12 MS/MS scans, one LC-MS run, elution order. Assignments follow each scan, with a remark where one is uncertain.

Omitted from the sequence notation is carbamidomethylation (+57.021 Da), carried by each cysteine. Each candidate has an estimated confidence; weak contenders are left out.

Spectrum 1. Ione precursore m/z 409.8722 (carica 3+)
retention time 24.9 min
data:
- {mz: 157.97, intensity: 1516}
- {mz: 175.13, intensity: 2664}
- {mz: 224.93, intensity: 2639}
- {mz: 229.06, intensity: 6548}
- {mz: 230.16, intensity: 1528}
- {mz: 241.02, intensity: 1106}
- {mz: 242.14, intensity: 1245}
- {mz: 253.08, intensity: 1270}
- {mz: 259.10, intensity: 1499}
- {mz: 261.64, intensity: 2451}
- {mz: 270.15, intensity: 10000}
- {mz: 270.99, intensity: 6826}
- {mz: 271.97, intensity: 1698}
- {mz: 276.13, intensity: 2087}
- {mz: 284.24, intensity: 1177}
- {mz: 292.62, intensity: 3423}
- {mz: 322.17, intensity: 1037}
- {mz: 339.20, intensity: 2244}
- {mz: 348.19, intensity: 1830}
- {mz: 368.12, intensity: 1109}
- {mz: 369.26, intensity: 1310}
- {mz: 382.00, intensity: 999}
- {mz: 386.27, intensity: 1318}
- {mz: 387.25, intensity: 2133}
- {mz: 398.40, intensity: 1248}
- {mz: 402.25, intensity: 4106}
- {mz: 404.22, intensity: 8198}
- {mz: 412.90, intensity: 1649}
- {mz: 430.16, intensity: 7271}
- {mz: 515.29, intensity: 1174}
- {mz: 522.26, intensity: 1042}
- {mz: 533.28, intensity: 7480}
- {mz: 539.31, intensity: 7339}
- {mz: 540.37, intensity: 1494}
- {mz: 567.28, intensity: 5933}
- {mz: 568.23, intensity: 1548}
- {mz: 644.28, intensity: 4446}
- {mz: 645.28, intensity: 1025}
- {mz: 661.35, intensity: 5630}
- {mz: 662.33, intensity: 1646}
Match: RICHQEQTR - firm, 99%
Ions assigned:
ion	m/z
y1	175.13
a2	242.14
y2-NH3	259.10
b2	270.15
y2	276.13
b4^2	284.24
b5-H2O^2	339.20
b5^2	348.19
a3	402.25
y3	404.22
b6^2	412.90
b3	430.16
y4-H2O	515.29
y4	533.28
b4	567.28
b4+i	568.23
y5	661.35
y5+i	662.33

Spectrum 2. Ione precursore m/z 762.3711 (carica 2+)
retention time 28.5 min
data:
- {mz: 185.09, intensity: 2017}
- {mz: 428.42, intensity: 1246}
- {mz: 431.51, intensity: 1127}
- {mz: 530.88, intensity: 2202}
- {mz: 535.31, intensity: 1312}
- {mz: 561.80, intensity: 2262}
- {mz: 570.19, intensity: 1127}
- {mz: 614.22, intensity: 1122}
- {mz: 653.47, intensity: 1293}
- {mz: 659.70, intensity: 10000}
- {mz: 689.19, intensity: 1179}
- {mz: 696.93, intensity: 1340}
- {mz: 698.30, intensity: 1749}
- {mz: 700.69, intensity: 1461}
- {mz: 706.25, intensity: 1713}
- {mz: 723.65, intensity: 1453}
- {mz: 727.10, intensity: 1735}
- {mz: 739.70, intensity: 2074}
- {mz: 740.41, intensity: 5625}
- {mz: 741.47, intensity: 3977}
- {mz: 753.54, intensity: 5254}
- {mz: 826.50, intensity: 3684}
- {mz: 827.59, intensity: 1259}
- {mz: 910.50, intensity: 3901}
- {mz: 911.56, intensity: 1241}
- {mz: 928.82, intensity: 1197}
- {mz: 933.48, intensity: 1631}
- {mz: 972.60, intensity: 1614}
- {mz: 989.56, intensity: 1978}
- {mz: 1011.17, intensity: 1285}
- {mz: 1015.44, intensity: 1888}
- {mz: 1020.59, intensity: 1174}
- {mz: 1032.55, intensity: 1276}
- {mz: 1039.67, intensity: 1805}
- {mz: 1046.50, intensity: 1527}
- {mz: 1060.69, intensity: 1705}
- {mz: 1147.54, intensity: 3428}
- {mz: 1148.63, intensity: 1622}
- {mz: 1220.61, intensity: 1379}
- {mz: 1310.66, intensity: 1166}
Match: RPGDAETVYASTEK - good, 90%
Ions assigned:
ion	m/z
b10^2	530.88
y5	535.31
y6	698.30
p-H2O^2	753.54
b8	826.50
b8+i	827.59
b9-NH3	972.60
b9	989.56
a10	1032.55
b10	1060.69
b11	1147.54
b11+i	1148.63
a12	1220.61

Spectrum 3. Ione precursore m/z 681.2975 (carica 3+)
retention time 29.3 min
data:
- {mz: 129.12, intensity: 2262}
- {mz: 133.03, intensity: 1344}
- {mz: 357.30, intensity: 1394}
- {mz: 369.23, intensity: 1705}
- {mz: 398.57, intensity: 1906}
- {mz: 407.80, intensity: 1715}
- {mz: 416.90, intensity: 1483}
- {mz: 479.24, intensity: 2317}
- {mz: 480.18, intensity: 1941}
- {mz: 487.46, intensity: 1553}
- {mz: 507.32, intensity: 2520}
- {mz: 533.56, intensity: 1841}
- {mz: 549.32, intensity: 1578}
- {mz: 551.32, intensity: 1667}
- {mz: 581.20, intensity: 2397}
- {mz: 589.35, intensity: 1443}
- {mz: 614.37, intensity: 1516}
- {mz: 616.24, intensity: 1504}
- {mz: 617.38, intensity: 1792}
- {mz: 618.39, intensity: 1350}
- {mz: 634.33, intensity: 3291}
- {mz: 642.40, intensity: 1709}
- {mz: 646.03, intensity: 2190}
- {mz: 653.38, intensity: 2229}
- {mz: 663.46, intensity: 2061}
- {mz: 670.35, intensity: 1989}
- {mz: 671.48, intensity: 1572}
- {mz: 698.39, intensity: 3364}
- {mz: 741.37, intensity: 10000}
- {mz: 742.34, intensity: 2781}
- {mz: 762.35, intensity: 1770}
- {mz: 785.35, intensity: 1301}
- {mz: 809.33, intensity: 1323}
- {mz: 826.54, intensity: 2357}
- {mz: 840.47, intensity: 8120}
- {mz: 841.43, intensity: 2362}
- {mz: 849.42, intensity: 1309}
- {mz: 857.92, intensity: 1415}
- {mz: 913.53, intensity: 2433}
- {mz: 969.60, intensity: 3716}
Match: AGAAHVYAVECSQM[Oxidation]ADM[Oxidation]AK - firm, 99%
Ions assigned:
ion	m/z
b2	129.12
b6	507.32
y5	551.32
a7 or y11-H2O^2	642.40
b7	670.35
y6	698.39
b8	741.37
b8+i	742.34
y7	826.54
b9	840.47
b9+i	841.43
b10	969.60

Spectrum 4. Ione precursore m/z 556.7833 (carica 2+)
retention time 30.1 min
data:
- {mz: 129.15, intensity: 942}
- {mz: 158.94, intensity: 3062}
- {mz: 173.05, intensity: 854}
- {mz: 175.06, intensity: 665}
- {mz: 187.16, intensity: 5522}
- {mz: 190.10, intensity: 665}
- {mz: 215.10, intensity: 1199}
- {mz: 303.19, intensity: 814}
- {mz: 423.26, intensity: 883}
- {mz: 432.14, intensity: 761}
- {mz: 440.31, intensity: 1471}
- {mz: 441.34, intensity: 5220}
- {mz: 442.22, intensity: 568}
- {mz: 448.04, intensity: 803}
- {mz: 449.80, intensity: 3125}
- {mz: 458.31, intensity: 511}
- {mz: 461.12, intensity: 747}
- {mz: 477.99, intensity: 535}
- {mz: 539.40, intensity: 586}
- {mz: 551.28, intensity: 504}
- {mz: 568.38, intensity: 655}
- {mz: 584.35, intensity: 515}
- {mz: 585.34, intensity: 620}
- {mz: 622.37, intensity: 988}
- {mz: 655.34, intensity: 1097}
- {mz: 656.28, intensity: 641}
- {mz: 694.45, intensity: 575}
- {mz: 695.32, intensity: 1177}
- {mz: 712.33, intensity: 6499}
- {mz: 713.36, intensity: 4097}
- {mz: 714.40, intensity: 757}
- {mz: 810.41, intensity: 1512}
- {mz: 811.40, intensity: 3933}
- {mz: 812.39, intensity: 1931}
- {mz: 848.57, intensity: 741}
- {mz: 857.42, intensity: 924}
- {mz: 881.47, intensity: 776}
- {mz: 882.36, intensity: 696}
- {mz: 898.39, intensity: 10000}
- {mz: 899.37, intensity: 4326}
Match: TLWGSQHQR - firm, 99%
Ions assigned:
ion	m/z
imm. W	158.94
y1	175.06
a2	187.16
b2	215.10
y2	303.19
y3-NH3	423.26
y3	440.31
y7^2	449.80
b4	458.31
y4-NH3	551.28
y4	568.38
y5	655.34
y6-H2O	694.45
y6-NH3	695.32
y6	712.33
b7	810.41
y7-NH3	881.47
y7	898.39
y7+i	899.37

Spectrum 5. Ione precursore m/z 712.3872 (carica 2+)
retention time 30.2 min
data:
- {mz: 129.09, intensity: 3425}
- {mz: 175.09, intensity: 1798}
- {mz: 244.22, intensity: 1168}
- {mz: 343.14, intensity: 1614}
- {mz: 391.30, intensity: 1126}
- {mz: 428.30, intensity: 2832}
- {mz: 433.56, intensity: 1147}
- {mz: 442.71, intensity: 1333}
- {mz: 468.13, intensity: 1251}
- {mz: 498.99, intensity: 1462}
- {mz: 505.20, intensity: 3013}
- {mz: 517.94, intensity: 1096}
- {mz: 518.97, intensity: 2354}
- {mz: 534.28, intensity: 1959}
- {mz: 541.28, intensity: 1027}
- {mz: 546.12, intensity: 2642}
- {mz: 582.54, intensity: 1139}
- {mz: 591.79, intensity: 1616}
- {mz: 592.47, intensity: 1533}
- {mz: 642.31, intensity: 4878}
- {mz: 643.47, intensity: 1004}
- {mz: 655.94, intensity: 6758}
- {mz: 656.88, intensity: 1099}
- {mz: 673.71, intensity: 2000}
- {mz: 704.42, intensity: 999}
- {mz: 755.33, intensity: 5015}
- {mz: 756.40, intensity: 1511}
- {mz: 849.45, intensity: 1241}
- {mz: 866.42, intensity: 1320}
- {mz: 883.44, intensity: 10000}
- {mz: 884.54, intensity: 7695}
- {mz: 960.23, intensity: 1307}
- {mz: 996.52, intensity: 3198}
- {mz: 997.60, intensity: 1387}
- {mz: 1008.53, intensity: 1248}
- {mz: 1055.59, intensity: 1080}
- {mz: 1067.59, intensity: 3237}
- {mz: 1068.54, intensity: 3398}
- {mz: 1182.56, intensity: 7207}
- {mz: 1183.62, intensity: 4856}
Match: IKDAIQLHNTDR - firm, 99%
Ions assigned:
ion	m/z
y1	175.09
y3	391.30
b4	428.30
y7^2	442.71
y8^2	498.99
y4	505.20
y9^2	534.28
b5	541.28
y10^2	591.79
y5	642.31
y5+i	643.47
y11^2	655.94
y6	755.33
y6+i	756.40
y7-NH3	866.42
y7	883.44
y8	996.52
y8+i	997.60
y9	1067.59
y10	1182.56
y10+i	1183.62

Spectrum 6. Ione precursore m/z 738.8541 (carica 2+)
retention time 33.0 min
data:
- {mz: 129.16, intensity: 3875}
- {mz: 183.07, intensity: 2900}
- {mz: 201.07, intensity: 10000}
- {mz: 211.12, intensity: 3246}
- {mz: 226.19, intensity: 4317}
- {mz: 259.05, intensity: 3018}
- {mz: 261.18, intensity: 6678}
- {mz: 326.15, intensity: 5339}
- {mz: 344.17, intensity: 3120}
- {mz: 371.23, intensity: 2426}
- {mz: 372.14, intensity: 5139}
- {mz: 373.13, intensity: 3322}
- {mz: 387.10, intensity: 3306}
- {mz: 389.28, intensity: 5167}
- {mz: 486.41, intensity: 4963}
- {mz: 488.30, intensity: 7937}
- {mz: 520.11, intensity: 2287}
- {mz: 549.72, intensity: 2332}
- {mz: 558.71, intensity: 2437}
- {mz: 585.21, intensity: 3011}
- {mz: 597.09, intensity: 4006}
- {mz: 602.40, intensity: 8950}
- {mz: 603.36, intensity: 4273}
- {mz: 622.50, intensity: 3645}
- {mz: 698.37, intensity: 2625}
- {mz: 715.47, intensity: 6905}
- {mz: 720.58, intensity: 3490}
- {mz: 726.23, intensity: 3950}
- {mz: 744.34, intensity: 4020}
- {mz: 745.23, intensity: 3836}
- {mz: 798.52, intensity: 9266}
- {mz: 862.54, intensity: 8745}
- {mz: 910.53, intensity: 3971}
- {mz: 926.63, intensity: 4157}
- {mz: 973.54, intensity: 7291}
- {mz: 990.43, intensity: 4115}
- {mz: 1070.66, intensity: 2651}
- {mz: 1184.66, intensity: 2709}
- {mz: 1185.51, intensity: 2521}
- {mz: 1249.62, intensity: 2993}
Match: ELENFGGEDNPKK - tentative, 60%
Ions assigned:
ion	m/z
y1-H2O	129.16
a3	344.17
b3 or y3	372.14
y4	486.41
b11-H2O	1184.66

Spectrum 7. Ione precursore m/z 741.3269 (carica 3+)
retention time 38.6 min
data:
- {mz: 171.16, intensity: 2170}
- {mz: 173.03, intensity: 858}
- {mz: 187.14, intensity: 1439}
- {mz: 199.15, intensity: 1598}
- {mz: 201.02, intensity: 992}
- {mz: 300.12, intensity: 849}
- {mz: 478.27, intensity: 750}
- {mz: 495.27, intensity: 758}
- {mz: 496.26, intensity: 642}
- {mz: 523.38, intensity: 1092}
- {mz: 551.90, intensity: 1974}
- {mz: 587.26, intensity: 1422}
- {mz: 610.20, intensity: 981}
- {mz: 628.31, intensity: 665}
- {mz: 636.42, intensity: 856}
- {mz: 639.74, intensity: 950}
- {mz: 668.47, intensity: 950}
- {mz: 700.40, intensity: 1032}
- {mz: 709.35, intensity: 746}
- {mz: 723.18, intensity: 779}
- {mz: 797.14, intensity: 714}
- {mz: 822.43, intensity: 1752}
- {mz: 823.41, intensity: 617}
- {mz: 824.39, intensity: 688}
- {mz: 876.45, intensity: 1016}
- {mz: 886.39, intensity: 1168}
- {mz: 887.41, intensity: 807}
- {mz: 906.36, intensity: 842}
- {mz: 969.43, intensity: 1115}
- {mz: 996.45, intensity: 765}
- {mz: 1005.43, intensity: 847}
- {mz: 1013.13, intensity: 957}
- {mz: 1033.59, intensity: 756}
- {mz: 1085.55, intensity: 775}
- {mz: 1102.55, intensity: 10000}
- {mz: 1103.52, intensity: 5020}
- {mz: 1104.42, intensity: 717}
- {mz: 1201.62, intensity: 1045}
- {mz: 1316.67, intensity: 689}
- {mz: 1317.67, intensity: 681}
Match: LSDDTVEADDQFGELGAHM[Oxidation]R - good, 90%
Ions assigned:
ion	m/z
a2	173.03
b2	201.02
y5	587.26
y17^3	636.42
y6	700.40
y8	886.39
y8+i	887.41
y9	1033.59

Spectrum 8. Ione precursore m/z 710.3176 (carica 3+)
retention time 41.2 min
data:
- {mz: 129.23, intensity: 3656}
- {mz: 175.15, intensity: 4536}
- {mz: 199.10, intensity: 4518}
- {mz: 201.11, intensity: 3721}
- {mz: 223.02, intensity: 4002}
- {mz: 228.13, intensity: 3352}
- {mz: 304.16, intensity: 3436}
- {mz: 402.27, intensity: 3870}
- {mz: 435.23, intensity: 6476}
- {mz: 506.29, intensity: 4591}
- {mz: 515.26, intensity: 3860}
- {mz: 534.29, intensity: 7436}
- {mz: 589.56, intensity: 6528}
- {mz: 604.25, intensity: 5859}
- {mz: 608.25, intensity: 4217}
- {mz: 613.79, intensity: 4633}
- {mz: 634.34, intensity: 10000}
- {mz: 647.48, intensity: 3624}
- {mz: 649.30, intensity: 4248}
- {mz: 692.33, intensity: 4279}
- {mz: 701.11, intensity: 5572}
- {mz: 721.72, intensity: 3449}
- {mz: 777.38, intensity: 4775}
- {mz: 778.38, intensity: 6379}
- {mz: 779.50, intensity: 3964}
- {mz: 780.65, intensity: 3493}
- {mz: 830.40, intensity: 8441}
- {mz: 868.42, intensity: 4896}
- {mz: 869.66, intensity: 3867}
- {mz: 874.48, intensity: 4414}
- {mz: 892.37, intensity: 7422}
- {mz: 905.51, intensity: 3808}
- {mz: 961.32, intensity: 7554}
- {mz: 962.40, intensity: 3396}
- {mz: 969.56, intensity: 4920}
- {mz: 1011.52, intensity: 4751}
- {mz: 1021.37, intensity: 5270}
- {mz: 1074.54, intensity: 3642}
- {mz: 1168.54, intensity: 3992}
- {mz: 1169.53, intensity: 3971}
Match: KLTTCPEMFEDQDVMER - firm, 99%
Ions assigned:
ion	m/z
y1	175.15
y2	304.16
y3	435.23
y4	534.29
b5	604.25
y5	649.30
y6	777.38
b7	830.40
y7	892.37
y8	1021.37
y9	1168.54

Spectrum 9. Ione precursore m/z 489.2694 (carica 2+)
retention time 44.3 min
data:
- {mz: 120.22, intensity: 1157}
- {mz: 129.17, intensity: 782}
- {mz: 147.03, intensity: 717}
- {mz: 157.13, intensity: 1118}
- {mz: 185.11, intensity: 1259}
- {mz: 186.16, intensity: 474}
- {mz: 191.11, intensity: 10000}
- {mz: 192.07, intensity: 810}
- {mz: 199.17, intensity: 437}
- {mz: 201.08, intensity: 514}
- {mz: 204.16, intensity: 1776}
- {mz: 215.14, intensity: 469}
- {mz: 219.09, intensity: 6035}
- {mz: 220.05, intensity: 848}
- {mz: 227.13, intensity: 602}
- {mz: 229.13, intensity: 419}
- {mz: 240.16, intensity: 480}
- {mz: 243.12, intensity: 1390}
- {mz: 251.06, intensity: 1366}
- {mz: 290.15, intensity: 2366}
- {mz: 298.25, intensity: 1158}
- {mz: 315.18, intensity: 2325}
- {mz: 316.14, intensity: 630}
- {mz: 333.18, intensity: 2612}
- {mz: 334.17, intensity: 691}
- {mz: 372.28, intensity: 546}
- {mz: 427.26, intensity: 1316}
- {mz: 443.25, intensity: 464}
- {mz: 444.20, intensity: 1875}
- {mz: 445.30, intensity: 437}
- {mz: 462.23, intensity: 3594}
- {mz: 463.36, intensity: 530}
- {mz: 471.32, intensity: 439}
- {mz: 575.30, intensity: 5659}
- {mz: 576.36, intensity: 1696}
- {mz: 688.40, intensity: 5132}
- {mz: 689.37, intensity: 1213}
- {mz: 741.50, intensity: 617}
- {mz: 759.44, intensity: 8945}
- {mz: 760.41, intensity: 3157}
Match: AFALLEEGK - firm, 99%
Ions assigned:
ion	m/z
imm. F	120.22
y1-H2O	129.17
y1	147.03
a2	191.11
b2-H2O	201.08
y2	204.16
b2	219.09
b3	290.15
y3-H2O	315.18
y3	333.18
y4-H2O	444.20
y4-H2O+i	445.30
y4	462.23
y4+i	463.36
y5	575.30
y5+i	576.36
y6	688.40
y6+i	689.37
y7-H2O	741.50
y7	759.44
y7+i	760.41

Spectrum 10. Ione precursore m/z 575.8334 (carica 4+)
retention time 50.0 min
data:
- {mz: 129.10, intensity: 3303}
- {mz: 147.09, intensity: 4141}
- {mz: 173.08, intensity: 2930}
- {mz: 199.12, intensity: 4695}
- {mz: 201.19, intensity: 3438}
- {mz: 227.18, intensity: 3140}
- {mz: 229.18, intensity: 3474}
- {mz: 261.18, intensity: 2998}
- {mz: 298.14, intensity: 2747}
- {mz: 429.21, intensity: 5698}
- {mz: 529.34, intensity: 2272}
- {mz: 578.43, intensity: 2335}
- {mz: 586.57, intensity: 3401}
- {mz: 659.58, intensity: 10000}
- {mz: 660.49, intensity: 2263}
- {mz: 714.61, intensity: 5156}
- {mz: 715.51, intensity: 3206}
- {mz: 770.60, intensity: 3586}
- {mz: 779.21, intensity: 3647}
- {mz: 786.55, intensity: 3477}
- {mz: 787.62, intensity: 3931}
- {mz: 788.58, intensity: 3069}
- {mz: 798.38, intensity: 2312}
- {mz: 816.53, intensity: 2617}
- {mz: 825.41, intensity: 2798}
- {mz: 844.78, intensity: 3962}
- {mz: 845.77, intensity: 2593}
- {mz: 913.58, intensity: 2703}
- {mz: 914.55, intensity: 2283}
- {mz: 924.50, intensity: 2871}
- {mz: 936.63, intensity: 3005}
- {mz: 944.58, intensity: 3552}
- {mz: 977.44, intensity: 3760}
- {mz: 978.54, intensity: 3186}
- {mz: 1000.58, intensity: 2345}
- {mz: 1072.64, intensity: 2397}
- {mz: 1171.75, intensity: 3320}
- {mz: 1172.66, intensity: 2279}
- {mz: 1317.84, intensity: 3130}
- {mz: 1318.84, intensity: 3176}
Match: LDSLALLEQPYIKDDKVIVK - firm, 99%
Ions assigned:
ion	m/z
y1-H2O	129.10
y1	147.09
a2	201.19
b2	229.18
b3-H2O	298.14
b4	429.21
y9^2	529.34
y5	586.57
y11^2	659.58
y7	816.53
y14^2	844.78
y16^2	936.63
y8	944.58
y11	1317.84
y11+i	1318.84

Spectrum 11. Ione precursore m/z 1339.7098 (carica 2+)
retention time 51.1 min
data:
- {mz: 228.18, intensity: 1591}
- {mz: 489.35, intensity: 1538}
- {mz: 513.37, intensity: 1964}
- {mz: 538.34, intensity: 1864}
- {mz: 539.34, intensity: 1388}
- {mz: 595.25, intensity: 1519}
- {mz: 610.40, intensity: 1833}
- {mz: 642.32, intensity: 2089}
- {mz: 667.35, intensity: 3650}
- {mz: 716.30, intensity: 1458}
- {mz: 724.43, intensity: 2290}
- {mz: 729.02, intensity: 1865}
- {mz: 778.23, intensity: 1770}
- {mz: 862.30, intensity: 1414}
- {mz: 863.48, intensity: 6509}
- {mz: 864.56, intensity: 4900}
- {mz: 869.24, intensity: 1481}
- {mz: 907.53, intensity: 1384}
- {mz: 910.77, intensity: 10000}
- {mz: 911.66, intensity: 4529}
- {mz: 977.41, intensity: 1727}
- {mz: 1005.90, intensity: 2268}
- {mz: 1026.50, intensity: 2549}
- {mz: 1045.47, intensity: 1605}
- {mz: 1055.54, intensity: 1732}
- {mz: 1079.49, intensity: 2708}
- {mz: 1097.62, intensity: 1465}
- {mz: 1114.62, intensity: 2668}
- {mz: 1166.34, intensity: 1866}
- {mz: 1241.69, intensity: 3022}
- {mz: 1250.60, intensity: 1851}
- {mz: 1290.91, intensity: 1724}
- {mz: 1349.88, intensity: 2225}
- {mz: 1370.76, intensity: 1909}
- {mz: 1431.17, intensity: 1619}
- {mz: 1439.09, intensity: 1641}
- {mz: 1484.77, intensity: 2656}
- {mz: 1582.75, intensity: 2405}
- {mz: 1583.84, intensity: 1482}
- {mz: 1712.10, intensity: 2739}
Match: LTVQAEVLNGAVLEQSYPVEYTVR - good, 90%
Ions assigned:
ion	m/z
b5	513.37
y4	538.34
b6	642.32
y5	667.35
b7-NH3	724.43
y7	863.48
y8	1026.50
b11-NH3	1079.49
y10	1241.69
y11	1370.76
y13	1582.75
y13+i	1583.84

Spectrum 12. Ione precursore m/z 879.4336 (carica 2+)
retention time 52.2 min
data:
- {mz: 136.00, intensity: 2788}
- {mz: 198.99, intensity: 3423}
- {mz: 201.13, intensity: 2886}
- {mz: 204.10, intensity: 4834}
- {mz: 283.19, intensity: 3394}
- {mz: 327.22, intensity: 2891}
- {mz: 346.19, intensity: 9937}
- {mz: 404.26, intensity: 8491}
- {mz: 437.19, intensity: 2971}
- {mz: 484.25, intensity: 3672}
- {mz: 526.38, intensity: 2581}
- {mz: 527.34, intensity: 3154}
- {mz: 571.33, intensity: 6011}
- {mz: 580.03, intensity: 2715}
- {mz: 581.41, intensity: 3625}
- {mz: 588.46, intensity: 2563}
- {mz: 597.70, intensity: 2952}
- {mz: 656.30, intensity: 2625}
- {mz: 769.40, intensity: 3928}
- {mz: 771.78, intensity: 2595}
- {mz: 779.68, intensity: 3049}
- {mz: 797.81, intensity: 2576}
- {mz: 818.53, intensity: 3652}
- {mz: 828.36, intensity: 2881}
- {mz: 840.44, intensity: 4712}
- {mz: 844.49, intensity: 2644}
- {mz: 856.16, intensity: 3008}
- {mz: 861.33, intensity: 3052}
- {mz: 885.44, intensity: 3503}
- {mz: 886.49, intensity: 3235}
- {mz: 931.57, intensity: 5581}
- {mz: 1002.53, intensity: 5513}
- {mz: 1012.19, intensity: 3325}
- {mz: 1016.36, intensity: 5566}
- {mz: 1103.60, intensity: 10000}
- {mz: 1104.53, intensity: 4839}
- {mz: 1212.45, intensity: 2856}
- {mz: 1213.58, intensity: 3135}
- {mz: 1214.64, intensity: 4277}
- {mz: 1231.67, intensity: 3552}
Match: DTFYQTALDDAISLGK - firm, 99%
Ions assigned:
ion	m/z
imm. Y	136.00
b2-H2O	198.99
y2	204.10
b3-H2O	346.19
y4	404.26
b4	527.34
y6	588.46
y14^2	771.78
y8	818.53
y9	931.57
y10	1002.53
y11	1103.60
y11+i	1104.53
y12	1231.67

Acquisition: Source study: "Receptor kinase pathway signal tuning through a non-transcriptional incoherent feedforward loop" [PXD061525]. Sampled organism(s): Arabidopsis thaliana. Sample conditions: treatment: CLE45 peptide; material: roots; dose: 20 nM; time: 3 h treatment; extract: anti-GFP immunoprecipitate, gel lane 15-250 kDa. Proteins were cut into peptides with trypsin. Spectra from Orbitrap Fusion. Expect fragment mass errors of up to 0.5 m/z.